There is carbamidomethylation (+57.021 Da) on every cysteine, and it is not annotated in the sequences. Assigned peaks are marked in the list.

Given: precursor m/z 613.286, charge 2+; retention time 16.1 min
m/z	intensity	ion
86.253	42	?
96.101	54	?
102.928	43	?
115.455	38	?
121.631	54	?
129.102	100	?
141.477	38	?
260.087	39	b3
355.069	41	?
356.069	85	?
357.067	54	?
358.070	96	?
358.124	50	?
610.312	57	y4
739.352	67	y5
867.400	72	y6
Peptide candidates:
* DSGVQECFKR [90%]
Calculated mass: 1224.5557 Da | Explained intensity: 25% | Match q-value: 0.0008 | Protein's organism: Aspergillus brasiliensis

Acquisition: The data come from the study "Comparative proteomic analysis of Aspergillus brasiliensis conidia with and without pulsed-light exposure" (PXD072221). Sample organism: Aspergillus brasiliensis CBS 101740. The sample: strain: CBS 101740; material: conidia; treatment: pulsed light; dose: 1.24 J/cm2. The digestion used trypsin. For these measurements the instrument was Q Exactive HF.